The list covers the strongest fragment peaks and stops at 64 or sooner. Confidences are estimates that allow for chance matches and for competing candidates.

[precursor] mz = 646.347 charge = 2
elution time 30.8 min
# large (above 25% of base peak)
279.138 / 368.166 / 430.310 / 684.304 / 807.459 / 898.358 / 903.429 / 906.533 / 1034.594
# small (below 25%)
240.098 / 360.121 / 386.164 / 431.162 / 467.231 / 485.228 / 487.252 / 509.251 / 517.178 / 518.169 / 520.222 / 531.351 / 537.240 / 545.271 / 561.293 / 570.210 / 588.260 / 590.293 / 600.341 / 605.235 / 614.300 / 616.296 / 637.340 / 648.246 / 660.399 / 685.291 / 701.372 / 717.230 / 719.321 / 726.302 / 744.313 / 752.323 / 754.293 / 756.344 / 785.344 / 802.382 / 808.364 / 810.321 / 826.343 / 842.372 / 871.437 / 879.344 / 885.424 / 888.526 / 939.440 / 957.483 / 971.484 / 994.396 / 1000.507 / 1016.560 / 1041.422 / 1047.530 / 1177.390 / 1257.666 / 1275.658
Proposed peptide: EQQVFETLIGK [very strong]
Modifications: none
Cleavages seen: 6 of 10
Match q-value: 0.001
Measured neutral mass: 1290.679 Da
Labelled peaks: 430.31 -> y4; 531.35 -> y5; 660.40 -> y6; 807.46 -> y7; 906.53 -> y8; 1034.59 -> y9; 386.16 -> b3; 485.23 -> b4; 888.53 -> y8-H2O; 1016.56 -> y9-H2O; 240.10 -> b2-H2O; 467.23 -> b4-H2O; 614.30 -> b5-H2O; 744.31 -> b6-NH3; 957.48 -> b8-H2O; 637.34 -> precursor-H2O++

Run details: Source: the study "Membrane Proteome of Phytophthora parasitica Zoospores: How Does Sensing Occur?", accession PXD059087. Sample origin: Phytophthora nicotianae. Sample conditions: material: zoospore cell body membrane fraction; time: zoospore stage; medium: V8 liquid medium, then 2% water agar for 7 days, zoospores released in water; extract: membrane-enriched (Mem-PER), SDS-PAGE gel band in-gel tryptic digest. The digesting enzyme was trypsin. The instrument used was timsTOF Pro.